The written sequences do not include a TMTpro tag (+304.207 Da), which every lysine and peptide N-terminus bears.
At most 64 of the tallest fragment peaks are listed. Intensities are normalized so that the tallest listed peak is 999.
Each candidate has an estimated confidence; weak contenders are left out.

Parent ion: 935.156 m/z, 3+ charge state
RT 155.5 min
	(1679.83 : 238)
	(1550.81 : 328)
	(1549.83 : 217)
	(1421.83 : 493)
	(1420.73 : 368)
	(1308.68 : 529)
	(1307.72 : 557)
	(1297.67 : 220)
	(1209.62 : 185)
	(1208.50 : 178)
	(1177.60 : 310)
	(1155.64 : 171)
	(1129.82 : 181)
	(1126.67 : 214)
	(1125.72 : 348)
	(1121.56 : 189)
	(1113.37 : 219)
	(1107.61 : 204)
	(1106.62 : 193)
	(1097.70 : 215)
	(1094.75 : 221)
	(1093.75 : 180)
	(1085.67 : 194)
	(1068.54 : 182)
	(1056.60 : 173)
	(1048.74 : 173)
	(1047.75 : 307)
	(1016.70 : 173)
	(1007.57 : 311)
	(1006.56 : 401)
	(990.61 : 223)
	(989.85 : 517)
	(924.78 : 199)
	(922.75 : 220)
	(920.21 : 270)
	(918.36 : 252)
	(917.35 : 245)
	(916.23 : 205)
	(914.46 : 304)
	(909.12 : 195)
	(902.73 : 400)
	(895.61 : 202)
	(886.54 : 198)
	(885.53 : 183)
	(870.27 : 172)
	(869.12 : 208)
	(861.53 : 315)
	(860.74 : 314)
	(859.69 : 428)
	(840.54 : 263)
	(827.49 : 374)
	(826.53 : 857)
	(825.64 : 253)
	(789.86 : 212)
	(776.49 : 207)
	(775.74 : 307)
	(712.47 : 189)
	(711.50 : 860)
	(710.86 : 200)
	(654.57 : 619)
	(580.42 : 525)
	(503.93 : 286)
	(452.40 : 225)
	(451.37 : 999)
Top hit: VINDLFSDVLEEGELDMEK (0.99)
Modified residues: only the fixed ones
Matched intensity: 51%
Bond coverage: 11 of 18
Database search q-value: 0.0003
Protein match: Anillin (ANLN, Q9NQW6)
Protein positions: 564-582
Precursor neutral mass: 2802.446 Da
Peak assignments:
y1	451.37
y1 13C	452.40
b6++	503.93
y2	580.42
b9++	654.57
b10++	710.86
y3	711.50
y3 13C	712.47
b11++	775.74
y4	826.53
y4 13C	827.49
b13-H2O++ or b5	859.69
b15++	989.85
b6	1006.56
b6 13C	1007.57
y6	1068.54
b7	1093.75
y7-H2O	1107.61
y7	1125.72
y7 13C	1126.67
b9	1307.72
b9 13C	1308.68
b10	1420.73
b11	1549.83

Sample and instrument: Material from Homo sapiens was analysed. Sample conditions: strain: HEK293T; material: cultured cells; extract: AHA-labelled newly synthesized proteins, streptavidin enrichment. For digestion, trypsin was used. Mass spectrometer: Orbitrap Fusion Lumos. Fragmentation method: CID. Expect fragment mass errors of up to 0.5 m/z.